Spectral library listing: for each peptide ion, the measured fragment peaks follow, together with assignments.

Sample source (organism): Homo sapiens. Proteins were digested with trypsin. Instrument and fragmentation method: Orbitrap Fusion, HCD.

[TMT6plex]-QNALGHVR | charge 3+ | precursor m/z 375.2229
158.0923:2915 <y(1)-NH3>
173.1283:2694
175.1187:10000 <y(1)>
195.0879:1474
201.0983:1591
201.1238:1650
223.1338:1361
226.2698:903
230.1700:7502 <whole tag>
247.1985:892
248.1802:5379
251.4833:2910
273.1179:976
273.2130:847
288.2018:844
290.1453:1006
299.1574:1101
308.1947:1339
322.1905:2223
345.1971:9185
358.2292:2214 <b(1)>
390.7190:1752
400.2351:958
403.2296:900
428.2312:1147
436.2690:1134
448.2321:3422
450.2648:1163
468.2671:3576 <y(4)>
472.2708:4991 <b(2)>
473.2664:895
479.7841:832
486.2641:1392
489.3025:967
490.2590:2414
492.2320:1417
504.2694:969
515.3152:1177 <a(3)>
543.3083:1545 <b(3)>
581.3533:971 <y(5)>
P(correct): 98%

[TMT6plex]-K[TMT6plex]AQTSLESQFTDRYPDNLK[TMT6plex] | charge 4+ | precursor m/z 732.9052
120.0804:1924 <imm(F)>
136.0755:2185 <imm(Y)>
175.1187:1312
230.1695:10000 <whole tag>
248.1798:3231
315.7366:1456
376.2744:5190 <y(1)>
379.7675:1944
393.7648:3057 <b(3)^2>
430.2919:2174
444.2887:2191 <b(4)^2>
473.8065:1326
487.8044:5384 <b(5)^2>
489.3586:1324 <y(2)>
530.3524:1375
544.3520:2291 <b(6)^2>
544.8453:1310
567.8247:3840 <y(7)^2>
603.3998:5369 <y(3)>
608.8678:3945 <b(7)^2>
651.0240:1303 <b(13)^3>
652.3852:1683 <b(8)^2>
705.3865:1267 <b(14)^3>
707.4109:1421 <b(9)-H2O^2>
711.7281:1759
716.4114:2500 <b(9)^2>
718.4265:1680 <y(4)>
728.4062:1474 <precursor-H2O^4>
728.6507:1891 <precursor-NH3^4>
728.8961:1982 <precursor-NH3^4 M+1>
749.4063:1735 <y(10)^2>
776.0764:2276 <b(16)^3>
815.4820:4687 <y(5)>
856.9383:2653 <y(12)^2>
921.4697:1572 <y(13)^2>
924.1645:1696
924.4949:5075
978.5365:1933 <y(6)>
1307.6757:1698
1308.1511:1556
P(correct): 99%